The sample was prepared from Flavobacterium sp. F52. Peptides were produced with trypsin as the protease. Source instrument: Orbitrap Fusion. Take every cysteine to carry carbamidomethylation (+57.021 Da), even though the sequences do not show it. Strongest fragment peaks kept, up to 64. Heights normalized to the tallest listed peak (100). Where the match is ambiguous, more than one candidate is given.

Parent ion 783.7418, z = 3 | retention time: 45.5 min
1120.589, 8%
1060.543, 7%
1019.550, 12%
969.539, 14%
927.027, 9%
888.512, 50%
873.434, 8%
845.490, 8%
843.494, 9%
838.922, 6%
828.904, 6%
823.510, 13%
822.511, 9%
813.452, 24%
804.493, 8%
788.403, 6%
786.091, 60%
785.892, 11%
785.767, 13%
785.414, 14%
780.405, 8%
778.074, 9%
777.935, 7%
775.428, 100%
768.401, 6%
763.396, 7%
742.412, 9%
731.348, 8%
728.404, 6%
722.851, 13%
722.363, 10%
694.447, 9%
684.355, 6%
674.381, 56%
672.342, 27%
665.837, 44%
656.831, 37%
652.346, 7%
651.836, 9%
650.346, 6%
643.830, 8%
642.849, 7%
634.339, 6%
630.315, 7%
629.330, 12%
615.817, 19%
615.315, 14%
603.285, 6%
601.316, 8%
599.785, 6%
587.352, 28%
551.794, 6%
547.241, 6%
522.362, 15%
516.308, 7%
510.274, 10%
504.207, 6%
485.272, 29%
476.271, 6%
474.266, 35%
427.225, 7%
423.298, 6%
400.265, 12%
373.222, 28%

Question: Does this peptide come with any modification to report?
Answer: Modified: yes (oxidation on M9).

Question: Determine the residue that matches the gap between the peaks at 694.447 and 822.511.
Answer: The spacing comes out at 128.064. That corresponds to glutamine (Q), residue mass 128.059.

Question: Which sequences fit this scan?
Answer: IPVIVATQM[+15.9949]METMITSLTPTR
Estimated probability: 0.98

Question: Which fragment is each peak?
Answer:
373.222,y3
423.298,b4
474.266,y4
510.274,y9^2+
522.362,b5
551.794,y10-H2O^2+
587.352,y5
674.381,y6
694.447,b7
775.428,y7
778.074,precursor-NH3^3+
804.493,b8-H2O
822.511,b8
888.512,y8
969.539,b9
1019.550,y9
1120.589,y10